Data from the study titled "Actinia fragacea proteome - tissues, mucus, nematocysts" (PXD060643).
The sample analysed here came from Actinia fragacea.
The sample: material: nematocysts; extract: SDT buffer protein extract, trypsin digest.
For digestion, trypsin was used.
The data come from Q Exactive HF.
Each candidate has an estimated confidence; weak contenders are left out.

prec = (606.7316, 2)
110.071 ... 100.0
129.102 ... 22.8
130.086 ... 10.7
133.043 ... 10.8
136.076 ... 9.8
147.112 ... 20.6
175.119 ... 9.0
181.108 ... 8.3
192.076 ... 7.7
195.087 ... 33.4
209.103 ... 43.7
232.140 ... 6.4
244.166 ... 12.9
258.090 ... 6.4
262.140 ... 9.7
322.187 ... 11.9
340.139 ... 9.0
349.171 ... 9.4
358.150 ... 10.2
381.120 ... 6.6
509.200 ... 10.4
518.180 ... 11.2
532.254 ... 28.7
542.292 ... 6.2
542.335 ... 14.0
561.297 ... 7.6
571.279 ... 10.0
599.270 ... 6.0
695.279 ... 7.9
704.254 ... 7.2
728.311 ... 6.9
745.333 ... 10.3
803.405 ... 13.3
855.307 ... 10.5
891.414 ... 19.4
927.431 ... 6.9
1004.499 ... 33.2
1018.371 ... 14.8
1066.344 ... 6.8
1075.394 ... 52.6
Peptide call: HGYC(+57.02)WC(+57.02)SDK (0.99)
Modifications: carbamidomethylation on C4 and carbamidomethylation on C6
Chemical formula: C51H69N15O16S2
Calculated monoisotopic mass: 1211.4488 Da
Precursor mass error: -0.1 ppm
Share of listed intensity explained: 58%
Bond coverage: 8 of 8
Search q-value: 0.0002
From protein: Uncharacterized protein LOC116307005 (LOC116307005, A0A6P8J4T9)
Order not fixed by the main ion series: none
Fragment matches: {"imm. H": 110.071, "y1-H2O": 129.102, "y1-NH3": 130.086, "imm. C(cam)": 133.043, "imm. Y": 136.076, "y1": 147.112, "b2": 195.087, "y2": 262.140, "b3-H2O": 340.139, "y3": 349.171, "b3": 358.150, "internal-GYC(+57.02)": 381.120, "y4": 509.200, "b4": 518.180, "y5": 695.279, "b5": 704.254, "y6": 855.307, "y7": 1018.371, "b8": 1066.344, "y8": 1075.394}
Likely co-fragmented peptide: GGRPAC(+57.02)ENTAGLTPC(+57.02)QK (3+), giving y4 532.254, b6 599.270, b7 728.311, y7 803.405